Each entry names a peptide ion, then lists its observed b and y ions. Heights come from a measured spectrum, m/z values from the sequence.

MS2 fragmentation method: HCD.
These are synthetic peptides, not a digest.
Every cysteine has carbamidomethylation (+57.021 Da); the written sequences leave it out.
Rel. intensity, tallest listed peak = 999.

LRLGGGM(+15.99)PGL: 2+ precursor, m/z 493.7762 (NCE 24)
132.102	15	y1
189.123	5	y2
270.192	21	b2
286.176	781	y3
351.192	121	b7²⁺
383.277	6	b3
399.718	37	b8²⁺
428.229	294	b9²⁺
433.212	7	y4
437.234	3	y9²⁺
440.298	7	b4
490.233	2	y5
497.319	6	b5
547.254	4	y6
554.341	35	b6
604.276	4	y7
701.376	999	b7
717.360	22	y8
855.451	74	b9
873.461	15	y9

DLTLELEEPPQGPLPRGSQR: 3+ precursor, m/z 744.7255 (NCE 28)
175.119	6	y1
229.118	73	b2
330.166	135	b3
443.250	39	b4
484.275	25	y9²⁺
572.293	106	b5
596.831	35	y11²⁺
645.357	999	y12²⁺
685.377	32	b6
709.879	291	y13²⁺
774.400	470	y14²⁺
814.419	35	b7
830.942	516	y15²⁺
895.463	421	y16²⁺
943.462	25	b8
952.005	127	y17²⁺
1002.529	59	y18²⁺

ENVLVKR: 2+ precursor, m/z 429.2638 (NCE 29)
175.119	596	y1
244.093	373	b2
258.187	66	y4²⁺
303.214	325	y2
307.721	156	y5²⁺
343.161	112	b3
364.742	60	y6²⁺
402.282	629	y3
515.366	999	y4
614.435	371	y5
728.478	60	y6

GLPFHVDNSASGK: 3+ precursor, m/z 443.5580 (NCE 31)
147.113	139	y1
171.113	296	b2
204.134	164	y2
225.121	25	y5²⁺
268.166	18	b3
291.166	306	y3
362.203	158	y4
449.235	123	y5
457.720	999	y9²⁺
531.254	337	y10²⁺
563.270	191	b11²⁺
563.278	191	y6
579.781	859	y11²⁺
678.305	335	y7
777.374	423	y8
914.433	252	y9
1061.501	52	y10

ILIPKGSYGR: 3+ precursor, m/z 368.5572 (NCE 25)
175.119	5	y1
198.106	1	y3²⁺
227.175	118	b2
232.140	5	y2
241.622	1	y4²⁺
270.132	1	y5²⁺
283.207	1	b5²⁺
334.180	93	y6²⁺
340.259	2	b3
382.706	999	y7²⁺
395.204	11	y3
437.312	1	b4
439.248	253	y8²⁺
482.236	14	y4
495.790	81	y9²⁺
539.257	204	y5
667.352	75	y6
764.405	137	y7

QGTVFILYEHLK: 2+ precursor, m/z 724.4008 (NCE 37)
147.113	214	y1
186.087	429	b2
260.197	258	y2
287.135	423	b3
386.203	29	b4
397.256	999	y3
526.298	461	y4
689.362	644	y5
802.446	915	y6
915.530	584	y7
1062.598	684	y8
1161.667	192	y9
1262.714	54	y10
1319.736	47	y11